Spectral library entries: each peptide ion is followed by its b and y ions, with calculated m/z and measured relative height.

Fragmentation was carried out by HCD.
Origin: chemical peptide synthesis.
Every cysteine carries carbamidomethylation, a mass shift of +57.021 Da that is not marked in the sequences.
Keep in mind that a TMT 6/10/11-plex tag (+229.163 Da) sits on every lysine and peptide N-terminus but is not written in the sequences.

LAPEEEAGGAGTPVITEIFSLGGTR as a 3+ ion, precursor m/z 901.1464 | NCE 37
[175.119, 140] = y1
[333.188, 40] = y3
[343.254, 200] = b1
[390.210, 160] = y4
[414.291, 520] = b2
[503.294, 80] = y5
[590.326, 180] = y6
[640.387, 310] = b4
[737.394, 290] = y7
[769.429, 400] = b5
[850.478, 300] = y8
[898.472, 440] = b6
[969.509, 250] = b7
[979.521, 200] = y9
[1026.531, 200] = b8
[1080.568, 630] = y10
[1083.552, 220] = b9
[1154.589, 220] = b10
[1193.652, 410] = y11
[1211.611, 140] = b11
[1292.721, 100] = y12
[1312.658, 230] = b12
[1389.774, 1000] = y13
[1490.821, 30] = y14
[1547.843, 120] = y15

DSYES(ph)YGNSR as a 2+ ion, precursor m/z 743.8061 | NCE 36
[175.119, 1000] = y1
[262.151, 170] = y2
[345.197, 930] = b1
[432.229, 330] = b2
[433.215, 180] = y4
[595.292, 430] = b3
[596.279, 390] = y5
[724.335, 290] = b4

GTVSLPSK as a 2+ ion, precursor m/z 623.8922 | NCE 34
[287.192, 90] = b1
[376.276, 150] = y1
[388.239, 180] = b2
[463.308, 50] = y2
[487.308, 200] = b3
[560.361, 1000] = y3
[574.340, 410] = b4
[673.445, 140] = y4
[687.424, 490] = b5
[760.477, 250] = y5
[784.477, 10] = b6
[859.545, 90] = y6
[871.509, 40] = b7
[960.593, 50] = y7

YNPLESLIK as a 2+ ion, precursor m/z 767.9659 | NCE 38
[376.276, 1000] = y1
[393.234, 695] = b1
[489.360, 373] = y2
[507.276, 915] = b2
[514.831, 17] = y7(2+)
[602.444, 153] = y3
[604.329, 102] = b3
[689.476, 356] = y4
[717.413, 169] = b4
[818.518, 203] = y5
[846.456, 254] = b5
[931.603, 68] = y6
[933.488, 169] = b6
[1028.655, 373] = y7
[1046.572, 136] = b7
[1142.698, 153] = y8
[1159.656, 102] = b8